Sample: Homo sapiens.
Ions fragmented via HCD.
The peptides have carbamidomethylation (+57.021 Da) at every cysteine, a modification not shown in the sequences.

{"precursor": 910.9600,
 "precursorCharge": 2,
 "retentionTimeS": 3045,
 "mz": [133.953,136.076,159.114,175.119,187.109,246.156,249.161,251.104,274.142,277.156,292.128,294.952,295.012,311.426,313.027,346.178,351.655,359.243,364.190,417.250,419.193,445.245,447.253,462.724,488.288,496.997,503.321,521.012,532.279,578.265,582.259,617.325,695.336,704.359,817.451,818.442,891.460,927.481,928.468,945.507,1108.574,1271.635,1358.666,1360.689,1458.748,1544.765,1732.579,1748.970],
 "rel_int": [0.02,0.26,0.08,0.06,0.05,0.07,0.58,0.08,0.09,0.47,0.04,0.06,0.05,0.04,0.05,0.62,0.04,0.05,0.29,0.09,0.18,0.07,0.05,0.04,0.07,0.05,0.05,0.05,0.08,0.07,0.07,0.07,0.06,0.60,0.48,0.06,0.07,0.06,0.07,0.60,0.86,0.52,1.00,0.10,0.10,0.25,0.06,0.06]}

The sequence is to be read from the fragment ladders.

The precursor appears at m/z 910.9600 with charge 2+; its neutral mass is 1819.905 Da.

In the y series, reading runs from the C-terminus and begins at water plus a proton (19.018):
y1 175.119: +156.101 = R
y2 246.156: +71.037 = A
y3 359.243: +113.087 = L/I
y4 488.288: +129.045 = E
y5 617.325: +129.037 = E
y6 704.359: +87.034 = S
y7 817.451: +113.092 = L/I
y8 945.507: +128.056 = Q
y9 1108.574: +163.067 = Y
y10 1271.635: +163.061 = Y
y11 1358.666: +87.031 = S
y 1544.765: +186.099 = possibly W, or S + V
Final y -> MH+: 276.15 = possibly L/I + Y

b ions: N-terminus first, starting mass one proton (1.007):
b2 277.156: +276.149 = possibly L/I + Y
b3 364.190: +87.034 = S

Joining the ladders at b 364.190 and y 1358.666: 99.06 = V

These steps get as far as (276.149 Da)SVSYYQLSEELAR, leaving the gaps open. L stands for leucine or isoleucine, which have the same mass.

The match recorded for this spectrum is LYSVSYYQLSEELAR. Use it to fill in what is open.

LY weighs 276.147, for the gap of 276.149.
The peptide's calculated mass is 1819.899 Da.

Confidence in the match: 99%
Peak labels:
y1: 175.119
y2: 246.156
y3: 359.243
y4: 488.288
y5: 617.325
y6: 704.359
y7: 817.451
y8: 945.507
y9: 1108.574
y10: 1271.635
y11: 1358.666
y13: 1544.765
b2: 277.156
b3: 364.190
y8-H2O: 927.481
y8-NH3: 928.468
b3-H2O: 346.178
b4-H2O: 445.245
b5-H2O: 532.279
b6-H2O: 695.336
a2: 249.161
internal SV-CO: 159.114
internal SV: 187.109
internal YS: 251.104
internal SVS: 274.142
immonium Y: 136.076